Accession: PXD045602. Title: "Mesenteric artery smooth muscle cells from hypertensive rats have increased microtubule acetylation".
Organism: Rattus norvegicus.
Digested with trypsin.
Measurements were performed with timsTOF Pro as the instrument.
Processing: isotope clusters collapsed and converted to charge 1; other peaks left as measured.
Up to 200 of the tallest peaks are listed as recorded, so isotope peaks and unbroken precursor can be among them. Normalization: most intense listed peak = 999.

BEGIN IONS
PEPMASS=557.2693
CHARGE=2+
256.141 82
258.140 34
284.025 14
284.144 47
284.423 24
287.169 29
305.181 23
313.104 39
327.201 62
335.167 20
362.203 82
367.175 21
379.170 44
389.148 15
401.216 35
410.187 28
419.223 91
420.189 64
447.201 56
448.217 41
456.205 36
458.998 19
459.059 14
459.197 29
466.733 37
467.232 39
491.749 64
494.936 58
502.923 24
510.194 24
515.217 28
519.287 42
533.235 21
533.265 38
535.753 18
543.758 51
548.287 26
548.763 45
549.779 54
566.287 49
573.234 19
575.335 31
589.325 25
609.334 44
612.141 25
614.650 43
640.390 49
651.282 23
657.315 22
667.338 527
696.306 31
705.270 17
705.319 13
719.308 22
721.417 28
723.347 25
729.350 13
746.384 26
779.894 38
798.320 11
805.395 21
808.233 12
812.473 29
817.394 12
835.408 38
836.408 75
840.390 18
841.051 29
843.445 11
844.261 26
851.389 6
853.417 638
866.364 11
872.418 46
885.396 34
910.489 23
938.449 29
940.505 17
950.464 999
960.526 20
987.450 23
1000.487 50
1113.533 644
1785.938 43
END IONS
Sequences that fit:
  YPWTFGGGTK [almost certain]
PTMs: none
Calculated monoisotopic mass: 1112.5291 Da
Precursor mass error: -4.5 ppm
Backbone bonds with an ion: 7 of 9
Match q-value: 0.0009
Source protein: LOC500183 protein (LOC500183, Q4KM66)
Residues: 114-123
Protein's organism: Rattus norvegicus
Measured neutral mass: 1112.524 Da
Order not fixed by the main ion series: G8-K10
Identified fragments:
950.464,y(9)
1113.533,prec
853.417,y(8)
667.338,y(7)
419.223,y(5)
362.203,y(4)
447.201,b(3)
566.287,y(6)
467.232,y(9)-H2O^2 isotope
835.408,y(8)-H2O
466.733,y(9)-H2O^2
401.216,y(5)-H2O
287.169,y(3)-H2O
305.181,y(3)